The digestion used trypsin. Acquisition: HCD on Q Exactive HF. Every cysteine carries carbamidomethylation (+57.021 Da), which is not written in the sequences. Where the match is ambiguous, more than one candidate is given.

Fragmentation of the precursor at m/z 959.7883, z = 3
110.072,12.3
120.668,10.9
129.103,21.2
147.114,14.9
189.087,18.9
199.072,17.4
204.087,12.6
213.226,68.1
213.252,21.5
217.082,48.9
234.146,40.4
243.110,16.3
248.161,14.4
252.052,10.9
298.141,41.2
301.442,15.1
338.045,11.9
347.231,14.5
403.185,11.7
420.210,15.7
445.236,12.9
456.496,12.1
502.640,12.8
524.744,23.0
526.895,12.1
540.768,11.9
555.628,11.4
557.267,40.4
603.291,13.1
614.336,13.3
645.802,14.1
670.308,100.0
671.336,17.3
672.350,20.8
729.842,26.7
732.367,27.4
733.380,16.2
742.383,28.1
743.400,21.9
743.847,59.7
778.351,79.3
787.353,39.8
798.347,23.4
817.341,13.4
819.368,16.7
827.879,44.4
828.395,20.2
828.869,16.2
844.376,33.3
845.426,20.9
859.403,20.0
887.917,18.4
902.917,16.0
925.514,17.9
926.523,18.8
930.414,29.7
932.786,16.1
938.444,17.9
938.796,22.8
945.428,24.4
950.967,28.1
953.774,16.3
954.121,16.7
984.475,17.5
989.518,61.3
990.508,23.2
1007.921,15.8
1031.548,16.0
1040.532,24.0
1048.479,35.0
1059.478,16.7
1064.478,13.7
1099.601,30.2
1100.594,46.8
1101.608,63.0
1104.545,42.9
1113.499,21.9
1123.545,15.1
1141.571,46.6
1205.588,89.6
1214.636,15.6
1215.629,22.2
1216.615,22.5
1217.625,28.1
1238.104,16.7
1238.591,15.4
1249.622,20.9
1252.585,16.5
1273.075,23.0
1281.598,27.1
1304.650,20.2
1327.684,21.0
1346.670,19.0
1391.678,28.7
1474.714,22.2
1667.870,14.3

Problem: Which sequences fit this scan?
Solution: DTVSSGNHIHYQFSVTDGSLTM(+15.99)HVTK [near certain]

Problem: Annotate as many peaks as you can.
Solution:
110.072  immonium H
129.103  y1-18
147.114  y1
189.087  a2
199.072  b2-18
217.082  b2
248.161  y2
298.141  b3-18
347.231  y3
403.185  b4
524.744  b10^2
603.291  y11^2
670.308  b12^2
732.367  y6
743.847  b13^2
778.351  b14-18^2
787.353  b14^2
798.347  b8
827.879  b15-18^2
925.514  y9-64
926.523  y9-64 iso1
953.774  precursor-18^3
954.121  precursor-17^3
989.518  y9
1040.532  y18^2
1048.479  b10
1064.478  b20-18^2
1104.545  y10
1205.588  y11
1238.104  y22^2
1273.075  y23-17^2
1281.598  y23^2
1304.650  y12
1327.684  y13-64
1391.678  y13

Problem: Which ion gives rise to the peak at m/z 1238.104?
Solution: At m/z 1238.104 the ion is y22^2, which denotes the last 22 residues (SGNHIHYQFSVTDGSLTMHVTK), charge 2+.

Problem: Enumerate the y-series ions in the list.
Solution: y1, y2, y3, y6, y9, y10, y11, y12, y13, y18, y22 and y23.

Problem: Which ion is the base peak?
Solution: The ion b12^2 gives the peak at m/z 670.308; it corresponds to the first 12 residues (DTVSSGNHIHYQ), charge 2+.